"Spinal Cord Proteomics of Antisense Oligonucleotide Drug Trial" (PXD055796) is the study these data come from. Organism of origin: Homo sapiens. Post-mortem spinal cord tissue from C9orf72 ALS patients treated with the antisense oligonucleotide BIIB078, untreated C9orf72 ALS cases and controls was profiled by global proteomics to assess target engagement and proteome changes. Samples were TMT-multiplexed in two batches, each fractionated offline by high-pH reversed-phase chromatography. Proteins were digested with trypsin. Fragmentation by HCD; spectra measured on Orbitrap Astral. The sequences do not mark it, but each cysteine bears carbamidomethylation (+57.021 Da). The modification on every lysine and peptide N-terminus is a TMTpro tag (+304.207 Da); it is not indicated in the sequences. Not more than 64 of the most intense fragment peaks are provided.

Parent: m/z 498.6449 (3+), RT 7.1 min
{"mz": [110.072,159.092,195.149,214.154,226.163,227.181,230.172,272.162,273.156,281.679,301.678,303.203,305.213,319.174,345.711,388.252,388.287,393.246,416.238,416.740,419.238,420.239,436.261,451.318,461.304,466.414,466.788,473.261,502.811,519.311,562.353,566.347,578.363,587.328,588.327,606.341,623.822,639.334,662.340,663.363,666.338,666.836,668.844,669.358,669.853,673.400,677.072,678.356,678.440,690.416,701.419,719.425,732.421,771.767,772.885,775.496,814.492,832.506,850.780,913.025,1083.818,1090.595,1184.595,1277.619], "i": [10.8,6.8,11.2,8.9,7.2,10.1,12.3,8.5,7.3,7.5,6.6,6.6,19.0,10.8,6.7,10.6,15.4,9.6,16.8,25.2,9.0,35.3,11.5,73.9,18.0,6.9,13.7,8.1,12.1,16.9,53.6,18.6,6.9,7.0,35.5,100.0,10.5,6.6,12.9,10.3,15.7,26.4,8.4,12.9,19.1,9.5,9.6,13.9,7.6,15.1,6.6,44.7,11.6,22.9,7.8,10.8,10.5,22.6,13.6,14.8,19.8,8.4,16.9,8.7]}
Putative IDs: {"DVSLLT(-h2o)QK": "90%"}
Error: +1.2 ppm | Intensity explained: 44% | Bonds covered: 6 of 7 | From protein: Carboxymethylenebutenolidase homolog (CMBL, Q96DG6) | Residues the ladder does not order: T6-Q7
Assignments: y1 2+ = 226.16; y2-NH3 2+ = 281.68; intact tag = 305.21; y4 2+ = 388.25; b1 = 420.24; y1 = 451.32; b2 = 519.31; y2-NH3 = 562.35; b3-H2O = 588.33; b3 = 606.34; b4-H2O = 701.42; b4 = 719.43; y4 = 775.50; b5-H2O = 814.49; b5 = 832.51